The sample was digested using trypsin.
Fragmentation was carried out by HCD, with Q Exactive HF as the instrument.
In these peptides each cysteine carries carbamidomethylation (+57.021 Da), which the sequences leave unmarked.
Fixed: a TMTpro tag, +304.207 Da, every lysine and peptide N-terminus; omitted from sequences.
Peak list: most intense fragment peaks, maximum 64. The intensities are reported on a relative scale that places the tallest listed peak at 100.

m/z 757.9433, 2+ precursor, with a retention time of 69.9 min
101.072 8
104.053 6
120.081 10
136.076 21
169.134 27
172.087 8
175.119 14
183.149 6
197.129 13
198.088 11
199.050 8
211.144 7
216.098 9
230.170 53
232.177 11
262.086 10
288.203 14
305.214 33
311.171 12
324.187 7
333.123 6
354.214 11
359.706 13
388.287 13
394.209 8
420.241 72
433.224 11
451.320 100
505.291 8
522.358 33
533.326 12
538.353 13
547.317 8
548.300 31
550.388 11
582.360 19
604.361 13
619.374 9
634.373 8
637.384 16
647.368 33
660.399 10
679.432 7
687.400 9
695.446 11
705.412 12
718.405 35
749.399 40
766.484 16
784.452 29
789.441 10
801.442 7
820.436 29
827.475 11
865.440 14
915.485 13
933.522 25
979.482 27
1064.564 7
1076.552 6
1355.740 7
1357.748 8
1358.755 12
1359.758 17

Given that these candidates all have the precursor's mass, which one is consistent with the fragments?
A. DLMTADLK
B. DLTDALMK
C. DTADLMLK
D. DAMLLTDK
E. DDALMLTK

The answer is B, DLTDALMK. Tally of matched b and y ions: 5 for A, 11 for B, 5 for C, 3 for D and 3 for E.

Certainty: almost certain
Interpreted peaks:
104.053  imm. M
305.214  cleaved tag
420.241  b1
451.320  y1
533.326  b2
582.360  y2
634.373  b3
695.446  y3
749.399  b4
766.484  y4
820.436  b5
933.522  b6
1064.564  b7